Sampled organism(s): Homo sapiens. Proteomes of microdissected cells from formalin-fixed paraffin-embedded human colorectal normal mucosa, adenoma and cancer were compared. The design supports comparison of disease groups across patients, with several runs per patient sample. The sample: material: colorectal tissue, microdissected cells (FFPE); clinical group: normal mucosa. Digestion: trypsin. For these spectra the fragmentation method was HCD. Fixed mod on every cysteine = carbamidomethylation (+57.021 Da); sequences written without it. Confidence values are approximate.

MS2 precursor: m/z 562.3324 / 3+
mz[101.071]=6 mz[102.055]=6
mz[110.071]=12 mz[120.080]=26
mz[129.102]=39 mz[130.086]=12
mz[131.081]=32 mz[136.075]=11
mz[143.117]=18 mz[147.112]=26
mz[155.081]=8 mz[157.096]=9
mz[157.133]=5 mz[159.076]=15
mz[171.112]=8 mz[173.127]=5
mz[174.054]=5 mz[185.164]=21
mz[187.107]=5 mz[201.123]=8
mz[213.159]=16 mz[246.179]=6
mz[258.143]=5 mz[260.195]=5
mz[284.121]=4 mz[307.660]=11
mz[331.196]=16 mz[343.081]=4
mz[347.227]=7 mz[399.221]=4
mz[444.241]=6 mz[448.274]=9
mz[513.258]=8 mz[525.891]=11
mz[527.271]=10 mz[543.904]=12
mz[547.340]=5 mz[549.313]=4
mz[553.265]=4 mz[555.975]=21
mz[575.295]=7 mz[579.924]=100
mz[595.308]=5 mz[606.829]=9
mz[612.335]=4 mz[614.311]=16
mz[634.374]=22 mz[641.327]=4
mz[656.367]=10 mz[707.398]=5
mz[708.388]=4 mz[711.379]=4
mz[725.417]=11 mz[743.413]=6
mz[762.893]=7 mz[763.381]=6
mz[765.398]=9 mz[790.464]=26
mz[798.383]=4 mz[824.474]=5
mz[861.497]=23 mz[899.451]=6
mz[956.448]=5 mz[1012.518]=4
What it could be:
1. IVIGLDNVAGVSVTSLK (confident, 99%)
Modifications: none
Mass error: -1.0 ppm
Share of listed intensity explained: 31%
Protein: Unconventional myosin-Ia (MYO1A, Q9UBC5)
Residues: 933-949
Protein's organism: Homo sapiens
Matched peaks: y1-18 129.10 | y1-17 130.09 | y1 147.11 | a2 185.16 | b2 213.16 | y2 260.20 | y3 347.23 | internal-IGLD 399.22 | y4 448.27 | y5 547.34 | y6 634.37 | b7-18 707.40 | b7-17 708.39 | b7 725.42 | y8 790.46 | y9 861.50